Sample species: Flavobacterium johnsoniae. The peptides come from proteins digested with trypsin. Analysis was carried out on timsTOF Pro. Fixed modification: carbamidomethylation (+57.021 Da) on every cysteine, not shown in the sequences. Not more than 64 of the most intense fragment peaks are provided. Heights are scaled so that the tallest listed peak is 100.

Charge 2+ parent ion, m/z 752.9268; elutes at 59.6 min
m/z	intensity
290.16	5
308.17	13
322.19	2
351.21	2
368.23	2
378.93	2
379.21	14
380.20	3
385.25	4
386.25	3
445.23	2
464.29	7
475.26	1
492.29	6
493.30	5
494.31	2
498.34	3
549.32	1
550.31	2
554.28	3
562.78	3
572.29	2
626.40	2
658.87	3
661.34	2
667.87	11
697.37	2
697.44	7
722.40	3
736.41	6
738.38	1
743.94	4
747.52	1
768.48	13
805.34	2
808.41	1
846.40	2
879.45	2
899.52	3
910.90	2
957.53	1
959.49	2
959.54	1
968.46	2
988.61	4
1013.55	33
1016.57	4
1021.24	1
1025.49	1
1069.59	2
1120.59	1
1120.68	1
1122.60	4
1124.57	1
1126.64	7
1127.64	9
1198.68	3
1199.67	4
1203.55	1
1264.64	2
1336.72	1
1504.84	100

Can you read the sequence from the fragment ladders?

A neutral mass of 1503.839 Da follows from the precursor at m/z 752.9268 with charge 2+.

y series (read from the C-terminus; start 19.018, water plus a proton):
y? 385.25: +366.23 = a gap, not read here
y? 498.34: +113.09 = L/I
y? 626.40: +128.06 = Q
y? 697.44: +71.04 = A
y? 768.48: +71.04 = A
y? 899.52: +131.04 = M
y? 1013.55: +114.03 = possibly N, or G + G
y? 1126.64: +113.09 = L/I
Taking the last y ion from MH+ leaves 378.21 = a gap, not read here

b series, read from the N-terminus, starting from a proton (1.007):
b? 308.17: +307.16 = a gap, not read here
b? 379.21: +71.04 = A
b? 492.29: +113.08 = L/I
b? 549.32: +57.03 = G
b? 808.41: +259.09 = a gap (could be C(+57.02) + V, or M + Q, in either order)
b? 879.45: +71.04 = A
b? 1120.59: +241.14 = a gap (could be L/I + Q, in either order)
Spacing between the final b ion and MH+ minus water: 366.25 = a gap, not read here

Given the precursor mass, the b ion at 549.32 and the y ion at 899.52 break bonds that are 57.01 apart: G

That gives [307.16]ALGGMAAQL[366.23]; these steps do not settle the rest. Mass does not tell L from I, so L stands for either.

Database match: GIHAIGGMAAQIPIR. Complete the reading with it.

- GIH: calculated 307.164, observed 307.16
- PIR: calculated 366.238, observed 366.23
Peptide mass: 1503.834 Da (calculated).

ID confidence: confident
Fragment assignments: 290.16 is b3-H2O, 308.17 is b3, 322.19 is int. IHA, 351.21 is a4, 368.23 is y3-NH3, 379.21 is b4, 385.25 is y3, 492.29 is b5, 498.34 is y4, 549.32 is b6, 626.40 is y5, 667.87 is y13^2, 697.44 is y6, 768.48 is y7, 808.41 is b9, 879.45 is b10, 899.52 is y8, 1013.55 is y10, 1120.59 is b12, 1126.64 is y11, 1504.84 is p